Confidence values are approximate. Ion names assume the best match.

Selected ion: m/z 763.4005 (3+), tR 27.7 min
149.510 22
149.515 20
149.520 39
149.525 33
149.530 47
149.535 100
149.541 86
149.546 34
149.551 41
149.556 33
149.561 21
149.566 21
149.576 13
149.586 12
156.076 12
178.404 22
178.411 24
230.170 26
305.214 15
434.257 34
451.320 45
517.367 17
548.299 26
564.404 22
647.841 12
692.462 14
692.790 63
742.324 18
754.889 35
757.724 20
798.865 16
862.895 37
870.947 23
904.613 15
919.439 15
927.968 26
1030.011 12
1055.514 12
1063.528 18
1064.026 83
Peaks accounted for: 451.320 = y1, 564.404 = y2, 692.462 = y3, 904.613 = y5, 870.947 = y12++, 927.968 = y13++, 434.257 = b1, 548.299 = b2, 757.724 = precursor-NH3+++, 305.214 = tag ion
Best hit: [TMTpro]-ENPC[Carbamidomethyl]QEQGDVIQIK[TMTpro] and a sodium ion in place of a proton (+21.982 Da), position not fixed by the fragments [low]
Precursor neutral mass: 2287.180 Da

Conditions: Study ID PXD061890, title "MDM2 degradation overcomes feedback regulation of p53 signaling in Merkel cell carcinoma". Organism(s): Homo sapiens. The enzyme used for digestion was trypsin. Instrument = Orbitrap Fusion Lumos; fragmentation = HCD.